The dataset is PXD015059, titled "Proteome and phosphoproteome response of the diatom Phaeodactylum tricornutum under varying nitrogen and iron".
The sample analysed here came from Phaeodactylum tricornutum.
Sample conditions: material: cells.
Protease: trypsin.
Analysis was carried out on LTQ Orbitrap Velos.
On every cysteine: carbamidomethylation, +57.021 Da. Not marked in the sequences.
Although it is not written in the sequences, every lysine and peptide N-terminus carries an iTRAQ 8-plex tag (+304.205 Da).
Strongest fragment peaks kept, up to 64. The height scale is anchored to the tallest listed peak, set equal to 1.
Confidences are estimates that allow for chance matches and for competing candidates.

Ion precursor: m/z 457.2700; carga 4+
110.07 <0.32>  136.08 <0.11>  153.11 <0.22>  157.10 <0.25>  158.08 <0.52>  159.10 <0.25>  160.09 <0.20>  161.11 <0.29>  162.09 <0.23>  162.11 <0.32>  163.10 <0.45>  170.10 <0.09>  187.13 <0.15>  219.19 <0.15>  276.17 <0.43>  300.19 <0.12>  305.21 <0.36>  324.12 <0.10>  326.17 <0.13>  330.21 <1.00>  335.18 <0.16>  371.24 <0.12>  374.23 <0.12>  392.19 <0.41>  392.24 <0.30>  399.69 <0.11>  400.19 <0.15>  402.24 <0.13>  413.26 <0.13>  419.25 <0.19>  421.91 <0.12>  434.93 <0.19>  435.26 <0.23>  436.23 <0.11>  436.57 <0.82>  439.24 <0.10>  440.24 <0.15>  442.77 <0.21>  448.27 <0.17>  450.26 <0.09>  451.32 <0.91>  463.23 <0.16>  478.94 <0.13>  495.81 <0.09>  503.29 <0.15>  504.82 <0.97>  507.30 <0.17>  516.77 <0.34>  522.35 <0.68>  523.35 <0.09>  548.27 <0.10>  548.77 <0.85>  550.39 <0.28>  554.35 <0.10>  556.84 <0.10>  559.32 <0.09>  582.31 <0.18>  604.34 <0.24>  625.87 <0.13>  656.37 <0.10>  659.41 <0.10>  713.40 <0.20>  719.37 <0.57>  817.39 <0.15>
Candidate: SPSKVDTTVQR
Confidence: confident
Molecular formula: C64[13C]14H136N22[15N]2O25; Calculated mass: 1825.0519 Da; Precursor error: -0.5 ppm; Share of listed intensity explained: 19%; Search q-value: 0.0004; Order not fixed by the main ion series: P2-S3, V9-R11
Fragment assignments:
305.21: intact tag
392.24: b1+
402.24: y3+
478.94: y10+++
495.81: b4-H2O++
503.29: y4+
504.82: b4++
554.35: b5++
604.34: y5+
625.87: y8++
719.37: y6+